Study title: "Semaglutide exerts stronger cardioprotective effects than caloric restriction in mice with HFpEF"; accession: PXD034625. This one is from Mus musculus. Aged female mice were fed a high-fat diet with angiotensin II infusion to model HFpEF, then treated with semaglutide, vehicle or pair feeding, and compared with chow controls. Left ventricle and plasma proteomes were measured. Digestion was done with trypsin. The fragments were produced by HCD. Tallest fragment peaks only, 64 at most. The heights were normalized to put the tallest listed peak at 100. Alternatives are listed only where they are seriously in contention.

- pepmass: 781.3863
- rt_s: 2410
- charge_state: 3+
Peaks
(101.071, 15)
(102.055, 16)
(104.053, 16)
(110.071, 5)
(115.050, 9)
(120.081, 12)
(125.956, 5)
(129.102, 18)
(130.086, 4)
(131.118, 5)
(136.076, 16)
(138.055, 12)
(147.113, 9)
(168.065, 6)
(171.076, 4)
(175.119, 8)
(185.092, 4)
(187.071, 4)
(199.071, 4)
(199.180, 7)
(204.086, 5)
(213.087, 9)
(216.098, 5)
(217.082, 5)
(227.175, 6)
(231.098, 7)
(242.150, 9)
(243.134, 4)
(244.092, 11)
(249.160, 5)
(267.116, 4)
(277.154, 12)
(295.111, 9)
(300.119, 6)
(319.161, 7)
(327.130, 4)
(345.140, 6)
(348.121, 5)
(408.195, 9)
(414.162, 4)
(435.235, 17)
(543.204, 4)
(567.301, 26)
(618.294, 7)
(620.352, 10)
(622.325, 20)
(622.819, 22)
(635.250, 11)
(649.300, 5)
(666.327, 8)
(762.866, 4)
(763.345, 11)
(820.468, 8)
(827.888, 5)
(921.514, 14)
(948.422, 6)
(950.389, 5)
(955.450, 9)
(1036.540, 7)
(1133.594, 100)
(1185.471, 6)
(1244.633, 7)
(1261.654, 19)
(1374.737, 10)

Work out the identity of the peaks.
175.119 y1+ +R
435.235 y3+ +PY
620.352 y4+ +K(cam)
820.468 y6+ +SI
921.514 y7+ +T
1036.540 y8+ +D
1133.594 y9+ +P
567.301 y9++
1261.654 y10+ +Q
1374.737 y11+ +I
115.050 b2+ +GG
244.092 b3+ +E
345.140 b4+ +T
1244.633 y10-NH3+
622.325 y10-H2O++
622.819 y10-NH3++
327.130 b4-H2O+
414.162 b5-H2O+
543.204 b6-H2O+
950.389 b9-H2O+
216.098 a3+
185.092 PD-CO internal
187.071 GE internal
199.071 SE-H2O internal
199.180 LI-CO internal
213.087 PD internal
217.082 SE internal
227.175 LI internal
231.098 ET internal
242.150 IQ internal
249.160 YL-CO internal
267.116 MY-CO internal
277.154 YL internal
295.111 MY internal
348.121 SEM internal
408.195 MYL internal
101.071 imm Q
102.055 imm E
104.053 imm M
136.076 imm Y

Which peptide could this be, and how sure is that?
GGETSEMYLIQPDTSIK(cam)PYR, 90%

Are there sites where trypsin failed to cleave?
No.

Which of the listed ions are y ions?
y1, y3, y4, y6, y7, y8, y9, y10 and y11.

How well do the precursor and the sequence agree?
The calculated m/z is 781.3826, so the error is +4.7 ppm.